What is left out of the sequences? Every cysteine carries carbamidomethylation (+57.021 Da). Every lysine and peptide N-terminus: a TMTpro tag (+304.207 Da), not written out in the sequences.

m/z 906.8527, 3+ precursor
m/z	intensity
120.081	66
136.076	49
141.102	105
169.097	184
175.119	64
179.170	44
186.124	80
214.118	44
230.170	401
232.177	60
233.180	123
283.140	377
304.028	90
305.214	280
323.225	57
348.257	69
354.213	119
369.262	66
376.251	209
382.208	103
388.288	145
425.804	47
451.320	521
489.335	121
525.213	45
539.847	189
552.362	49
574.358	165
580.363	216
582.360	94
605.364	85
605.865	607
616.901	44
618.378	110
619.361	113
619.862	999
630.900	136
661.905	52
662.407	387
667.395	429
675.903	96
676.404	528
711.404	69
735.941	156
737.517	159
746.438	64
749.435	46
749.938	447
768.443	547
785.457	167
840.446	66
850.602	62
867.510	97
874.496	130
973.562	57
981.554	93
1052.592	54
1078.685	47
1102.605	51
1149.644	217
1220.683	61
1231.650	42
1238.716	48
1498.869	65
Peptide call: KLGGNCIFAPANVTSEK
ID confidence: very high, 99%
Modifications: only the fixed ones
Chemical formula: C102[13C]21H203N25[15N]6O34S
Theoretical neutral mass: 2717.5356 Da
Mass error: +0.2 ppm
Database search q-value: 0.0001
Species: Rattus norvegicus
Measured neutral mass: 2717.536 Da
Stretches of unproven order: G3-N5
Assigned peaks: 120.081 immonium F, 141.102 AP-CO internal, 169.097 AP internal, 186.124 NV-CO internal, 214.118 NV internal, 283.140 PAN internal, 305.214 intact tag, 369.262 b1 2+, 382.208 PANV internal, 425.804 b2 2+, 451.320 y1, 539.847 b5 2+, 580.363 y2, 619.862 b6 2+, 667.395 y3, 676.404 b7 2+, 737.517 b1, 749.938 b8 2+, 768.443 y4, 785.457 b9 2+, 850.602 b2, 867.510 y5, 981.554 y6, 1052.592 y7, 1078.685 b5, 1149.644 y8, 1220.683 y9, 1238.716 b6, 1498.869 b8

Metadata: The sample was sourced from Rattus norvegicus. Recorded for this sample: strain: Wistar (RjHan:WI), male; material: liver; fraction: 2. Digestion of the proteins employed trypsin. Acquisition: HCD on Q Exactive HF.